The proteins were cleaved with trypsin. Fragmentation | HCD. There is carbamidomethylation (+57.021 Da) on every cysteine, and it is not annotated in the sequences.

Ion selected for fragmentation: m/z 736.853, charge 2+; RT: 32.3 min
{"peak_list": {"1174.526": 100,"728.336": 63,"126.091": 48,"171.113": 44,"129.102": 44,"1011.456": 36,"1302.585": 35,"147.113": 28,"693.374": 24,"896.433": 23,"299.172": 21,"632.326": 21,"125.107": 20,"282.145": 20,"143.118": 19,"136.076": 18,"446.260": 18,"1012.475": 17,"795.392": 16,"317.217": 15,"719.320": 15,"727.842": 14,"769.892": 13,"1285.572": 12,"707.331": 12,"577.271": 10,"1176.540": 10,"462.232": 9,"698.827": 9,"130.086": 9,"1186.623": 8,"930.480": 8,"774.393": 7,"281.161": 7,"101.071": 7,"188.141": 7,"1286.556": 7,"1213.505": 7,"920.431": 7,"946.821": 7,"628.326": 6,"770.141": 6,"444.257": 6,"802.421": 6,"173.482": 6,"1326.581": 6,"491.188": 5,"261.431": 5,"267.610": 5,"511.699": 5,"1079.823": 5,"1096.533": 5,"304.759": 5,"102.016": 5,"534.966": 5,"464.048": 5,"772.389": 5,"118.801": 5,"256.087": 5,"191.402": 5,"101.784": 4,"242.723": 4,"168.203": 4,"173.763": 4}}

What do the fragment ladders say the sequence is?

The precursor at m/z 736.853 with charge 2+ has a neutral mass of 1471.691 Da.

From a start of water plus a proton (19.018), the y ions read from the C-terminal end:
y1 147.113: +128.095 = K
y3 317.217: +170.104 = a gap consistent with A + V, or G + L/I
y4 446.260: +129.043 = E
y ion 632.326: +186.066 = a gap consistent with W, or A + D, or E + G
y ion 795.392: +163.066 = Y
y ion 896.433: +101.041 = T
y ion 1011.456: +115.023 = D
y ion 1174.526: +163.070 = Y
y ion 1302.585: +128.059 = Q
From the last y ion to the whole peptide (MH+): 170.11 = a gap consistent with A + V, or G + L/I

b-ion ladder, read starting at the N-terminus, from a single proton (1.007):
b ion 171.113: +170.106 = a gap consistent with A + V, or G + L/I
b ion 299.172: +128.059 = Q
b ion 462.232: +163.060 = Y
b ion 1213.505: +751.273 = a stretch that the mass alone does not identify
b ion 1326.581: +113.076 = L/I
Delta (MH+ - H2O - last b): 128.11 = K

From b 1213.505, y 317.217 and the neutral mass: 57.02 = G

The steps fix <gap 170.106>QYDTY<gap 186.066>EGLK, where a mass stands for residues that they leave open. Any L could be I.

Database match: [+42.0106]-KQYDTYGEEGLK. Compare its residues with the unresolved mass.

[+42.0106]-K accounts for the 170.106 gap (calc. 170.106).
GE accounts for the 186.066 gap (calc. 186.064).
Whole peptide: calculated 1471.683 Da, measured 1471.691.

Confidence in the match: 0.99
Ion assignments:
* 1174.526 = y10
* 728.336 = precursor-NH3^2+
* 171.113 = b1
* 129.102 = y1-H2O
* 1011.456 = y9
* 1302.585 = y11
* 147.113 = y1
* 896.433 = y8
* 299.172 = b2
* 632.326 = y6
* 282.145 = b2-NH3
* 143.118 = a1
* 136.076 = Imm-Y
* 446.260 = y4
* 795.392 = y7
* 317.217 = y3
* 727.842 = precursor-H2O^2+
* 1285.572 = y11-NH3
* 462.232 = b3
* 130.086 = y1-NH3
* 281.161 = b2-H2O
* 101.071 = Imm-Q
* 1213.505 = b10
* 1326.581 = b11